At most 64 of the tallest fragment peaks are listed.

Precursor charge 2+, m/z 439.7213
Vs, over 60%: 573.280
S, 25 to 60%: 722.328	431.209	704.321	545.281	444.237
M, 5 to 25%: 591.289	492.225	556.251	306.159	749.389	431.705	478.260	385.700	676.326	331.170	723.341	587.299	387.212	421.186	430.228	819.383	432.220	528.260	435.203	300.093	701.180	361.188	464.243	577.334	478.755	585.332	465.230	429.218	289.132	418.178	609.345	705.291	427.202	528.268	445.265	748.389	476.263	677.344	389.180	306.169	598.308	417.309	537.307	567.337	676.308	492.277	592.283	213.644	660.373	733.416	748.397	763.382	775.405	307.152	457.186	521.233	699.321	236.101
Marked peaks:
| m/z | ion |
|---|---|
| 306.159 | y_2 |
| 435.203 | y_3 |
| 492.225 | y_4 |
| 591.289 | y_5 |
| 722.328 | y_6 |
| 387.212 | b_3 |
| 444.237 | b_4 |
| 573.280 | b_5 |
| 704.321 | b_6 |
| 289.132 | y_2-NH3 |
| 418.178 | y_3-NH3 |
| 556.251 | b_5-NH3 |
| 545.281 | a_5 |
| 676.326 | a_6 |
| 431.209 | precursor-NH3++ |
ID: RMVGEMR
P(correct): 99%
PTMs: none | Calculated monoisotopic mass: 877.4262 Da | Precursor mass error: +2.1 ppm | Share of listed intensity explained: 51% | Protein: Chromosome partition protein Smc (NEF87_000731, A0ABY6HPH9) | Organism: Candidatus Lokiarchaeum

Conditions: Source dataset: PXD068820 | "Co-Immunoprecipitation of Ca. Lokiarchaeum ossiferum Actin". The sample was taken from Candidatus Lokiarchaeum ossiferum. Recorded for this sample: material: formaldehyde-crosslinked cell lysate; treatment: anti-Lokiactin antibody pull-down; extract: immunoprecipitation, on-bead digest. Digestion was done with trypsin. MS instrument: timsTOF HT.